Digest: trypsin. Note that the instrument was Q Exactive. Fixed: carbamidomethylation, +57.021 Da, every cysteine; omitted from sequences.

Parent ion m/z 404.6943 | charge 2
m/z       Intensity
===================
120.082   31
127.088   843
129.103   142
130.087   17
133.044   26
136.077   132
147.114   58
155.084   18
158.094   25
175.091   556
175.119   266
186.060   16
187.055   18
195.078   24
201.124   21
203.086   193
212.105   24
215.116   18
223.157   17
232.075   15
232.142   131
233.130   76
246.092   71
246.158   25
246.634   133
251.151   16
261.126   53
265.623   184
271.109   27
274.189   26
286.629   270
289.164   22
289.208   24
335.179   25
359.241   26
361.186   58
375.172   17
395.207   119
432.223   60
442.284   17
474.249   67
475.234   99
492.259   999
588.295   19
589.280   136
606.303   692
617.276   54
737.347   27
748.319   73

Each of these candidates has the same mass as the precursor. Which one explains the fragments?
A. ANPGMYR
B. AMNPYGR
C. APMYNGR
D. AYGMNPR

B, sequence AMNPYGR. How many b and y ions match? 2 for A, 8 for B, 3 for C and 2 for D.

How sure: very high, 99%
Peak assignments: 136.077 is imm(Y), 158.094 is y1-NH3, 175.091 is a2, 175.119 is y1, 203.086 is b2, 212.105 is NP internal, 215.116 is y2-NH3, 232.142 is y2, 233.130 is PY-CO internal, 246.092 is MN internal, 246.634 is y4^2, 261.126 is PY internal, 395.207 is y3, 474.249 is y4-H2O, 475.234 is y4-NH3, 492.259 is y4, 589.280 is y5-NH3, 606.303 is y5, 737.347 is y6